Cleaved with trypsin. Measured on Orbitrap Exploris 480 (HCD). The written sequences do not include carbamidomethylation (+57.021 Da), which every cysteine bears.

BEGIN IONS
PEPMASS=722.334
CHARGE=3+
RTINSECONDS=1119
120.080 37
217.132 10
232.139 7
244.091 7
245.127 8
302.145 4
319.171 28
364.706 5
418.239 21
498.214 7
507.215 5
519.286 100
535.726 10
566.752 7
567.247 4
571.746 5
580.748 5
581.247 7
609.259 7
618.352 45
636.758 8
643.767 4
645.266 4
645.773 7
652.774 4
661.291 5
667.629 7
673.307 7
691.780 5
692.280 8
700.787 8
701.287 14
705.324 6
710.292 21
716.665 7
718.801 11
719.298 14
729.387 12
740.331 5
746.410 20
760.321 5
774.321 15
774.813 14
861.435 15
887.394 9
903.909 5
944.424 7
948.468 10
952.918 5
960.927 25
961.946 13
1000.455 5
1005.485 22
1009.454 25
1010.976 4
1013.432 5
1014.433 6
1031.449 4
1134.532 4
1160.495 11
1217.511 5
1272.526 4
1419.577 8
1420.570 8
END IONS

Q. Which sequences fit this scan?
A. FPNNREEGSEGSDQVTVSGR [99%]

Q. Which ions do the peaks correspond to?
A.
232.139,y2
319.171,y3
418.239,y4
519.286,y5
618.352,y6
746.410,y7
861.435,y8
948.468,y9
1005.485,y10
1134.532,y11
903.909,y17^2
960.927,y18^2
1009.454,y19^2
673.307,y19^3
245.127,b2
887.394,b7
944.424,b8
1031.449,b9
1160.495,b10
580.748,b10^2
1217.511,b11
609.259,b11^2
652.774,b12^2
1419.577,b13
710.292,b13^2
774.321,b14^2
302.145,y3-NH3
729.387,y7-NH3
364.706,y7-H2O^2
760.321,y15-NH3^2
1000.455,y19-H2O^2
1013.432,b9-H2O
571.746,b10-H2O^2
643.767,b12-H2O^2
701.287,b13-H2O^2
217.132,a2
244.091,DQ internal
740.331,PNNREE internal
120.080,immonium F
581.247,b10^2 M+1
1014.433,b9-H2O M+1
1420.570,b13 M+1